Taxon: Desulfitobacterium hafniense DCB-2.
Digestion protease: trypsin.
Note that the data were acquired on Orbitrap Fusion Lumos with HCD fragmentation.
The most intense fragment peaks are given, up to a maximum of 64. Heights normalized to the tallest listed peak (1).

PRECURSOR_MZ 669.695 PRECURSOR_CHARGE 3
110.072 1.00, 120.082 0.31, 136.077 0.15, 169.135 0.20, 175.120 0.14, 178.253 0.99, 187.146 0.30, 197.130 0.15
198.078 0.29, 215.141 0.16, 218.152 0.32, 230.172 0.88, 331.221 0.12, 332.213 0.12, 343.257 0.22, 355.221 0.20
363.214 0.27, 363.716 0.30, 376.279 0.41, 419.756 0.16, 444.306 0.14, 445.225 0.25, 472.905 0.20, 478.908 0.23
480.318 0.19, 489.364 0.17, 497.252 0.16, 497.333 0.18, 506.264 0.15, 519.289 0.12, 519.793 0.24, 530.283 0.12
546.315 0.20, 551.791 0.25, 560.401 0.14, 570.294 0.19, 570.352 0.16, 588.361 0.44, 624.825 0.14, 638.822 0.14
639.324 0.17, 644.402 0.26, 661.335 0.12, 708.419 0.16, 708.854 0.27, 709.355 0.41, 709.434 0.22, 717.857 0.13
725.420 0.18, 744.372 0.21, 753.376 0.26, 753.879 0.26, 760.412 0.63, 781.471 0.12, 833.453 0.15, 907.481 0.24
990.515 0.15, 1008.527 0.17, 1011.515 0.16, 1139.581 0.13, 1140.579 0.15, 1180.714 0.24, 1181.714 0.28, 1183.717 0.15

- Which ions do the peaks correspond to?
  497.33 (b3 +[TMT6plex]-GPI), 644.40 (b4 +F), 781.47 (b5 +H), 1011.52 (b7 +DD), 506.26 (b7++), 1139.58 (b8 +Q), 570.29 (b8++), 638.82 (b9++ +H), 717.86 (b11++ +GT), 753.38 (b12++ +A), 497.25 (b7-H2O++), 708.85 (b11-H2O++), 744.37 (b12-H2O++), 110.07 (immonium H), 120.08 (immonium F), 230.17 (cleaved tag), 639.32 (b9++ 13C), 709.36 (b11-H2O++ 13C), 753.88 (b12++ 13C), 1140.58 (b8 13C)

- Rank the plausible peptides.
  * [TMT6plex]-GPIFHDDQHGTAVVTLA: high, 99%

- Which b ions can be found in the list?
  b3, b4, b5, b7, b8, b9, b11 and b12.